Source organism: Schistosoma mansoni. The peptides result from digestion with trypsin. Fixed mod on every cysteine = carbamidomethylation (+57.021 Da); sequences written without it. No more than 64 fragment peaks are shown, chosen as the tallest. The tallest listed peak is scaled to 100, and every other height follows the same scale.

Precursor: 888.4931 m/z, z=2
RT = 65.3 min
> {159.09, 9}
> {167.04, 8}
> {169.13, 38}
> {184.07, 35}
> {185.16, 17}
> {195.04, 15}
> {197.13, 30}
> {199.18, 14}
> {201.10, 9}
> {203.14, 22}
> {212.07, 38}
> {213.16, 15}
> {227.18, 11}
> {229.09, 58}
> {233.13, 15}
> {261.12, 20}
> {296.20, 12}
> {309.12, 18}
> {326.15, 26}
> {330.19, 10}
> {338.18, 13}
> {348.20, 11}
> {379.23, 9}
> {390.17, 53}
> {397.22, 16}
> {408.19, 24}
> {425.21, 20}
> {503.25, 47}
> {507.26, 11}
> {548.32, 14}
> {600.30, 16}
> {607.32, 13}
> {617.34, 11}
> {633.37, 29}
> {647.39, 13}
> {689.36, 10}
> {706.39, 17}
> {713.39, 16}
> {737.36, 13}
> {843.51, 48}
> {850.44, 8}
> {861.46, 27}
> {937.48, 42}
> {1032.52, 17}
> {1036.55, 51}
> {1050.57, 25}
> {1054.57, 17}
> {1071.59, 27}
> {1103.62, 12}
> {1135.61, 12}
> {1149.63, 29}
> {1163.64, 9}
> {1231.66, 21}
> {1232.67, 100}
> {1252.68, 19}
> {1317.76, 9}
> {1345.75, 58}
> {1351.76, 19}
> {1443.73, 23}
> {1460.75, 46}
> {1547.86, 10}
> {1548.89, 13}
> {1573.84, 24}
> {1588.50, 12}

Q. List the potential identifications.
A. NNPVVTVHPLPYELIA [confident]

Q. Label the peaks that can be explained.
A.
203.14 → y2+
1252.68 → y11+
1351.76 → y12+
229.09 → b2+
326.15 → b3+
425.21 → b4+
861.46 → b8+
1071.59 → b10+
1460.75 → b13+
1573.84 → b14+
212.07 → b2-NH3+
309.12 → b3-NH3+
408.19 → b4-NH3+
507.26 → b5-NH3+
607.32 → b6-H2O+
706.39 → b7-H2O+
1054.57 → b10-NH3+
1443.73 → b13-NH3+
201.10 → a2+
397.22 → a4+
296.20 → internal PVV
338.18 → internal TVH
348.20 → internal HPL
390.17 → internal PYE
503.25 → internal LPYE
600.30 → internal PLPYE
633.37 → internal PVVTVH
713.39 → internal PLPYEL

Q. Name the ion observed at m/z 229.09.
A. The ion at m/z 229.09 is b2+, corresponding to the first 2 residues (NN), charge 1+.

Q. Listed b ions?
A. b2, b3, b4, b8, b10, b13 and b14.